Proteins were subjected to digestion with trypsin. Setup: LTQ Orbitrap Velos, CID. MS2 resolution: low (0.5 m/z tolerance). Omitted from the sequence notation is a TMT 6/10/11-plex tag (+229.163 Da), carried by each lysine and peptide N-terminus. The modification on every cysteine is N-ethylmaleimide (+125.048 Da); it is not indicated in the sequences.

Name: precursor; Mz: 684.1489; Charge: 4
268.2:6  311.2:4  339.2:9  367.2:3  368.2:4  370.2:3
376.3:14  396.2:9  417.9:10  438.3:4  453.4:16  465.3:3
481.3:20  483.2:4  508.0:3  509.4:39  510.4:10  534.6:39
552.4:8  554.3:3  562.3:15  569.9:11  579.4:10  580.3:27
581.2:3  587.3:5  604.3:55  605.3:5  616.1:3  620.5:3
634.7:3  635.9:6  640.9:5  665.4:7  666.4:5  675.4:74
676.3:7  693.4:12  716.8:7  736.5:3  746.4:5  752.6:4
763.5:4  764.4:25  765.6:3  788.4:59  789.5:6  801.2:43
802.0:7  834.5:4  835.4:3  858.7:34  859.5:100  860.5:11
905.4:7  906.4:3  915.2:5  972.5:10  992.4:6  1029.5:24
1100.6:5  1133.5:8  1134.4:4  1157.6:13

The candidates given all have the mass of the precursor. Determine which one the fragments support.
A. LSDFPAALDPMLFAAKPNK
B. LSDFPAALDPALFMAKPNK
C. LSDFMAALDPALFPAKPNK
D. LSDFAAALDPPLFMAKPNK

LSDFAAALDPPLFMAKPNK, choice D.

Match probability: 0.99
Peak labels:
801.2	y10^2+
534.6	y10^3+
858.7	y11^2+
453.4	b7^2+
376.3	y1
417.9	b6^2+
1133.5	b9
905.4	b7
587.3	y3
915.2	y12^2+
834.5	b6
752.6	y9^2+
763.5	b5
1134.4	b9 M+1
906.4	b7 M+1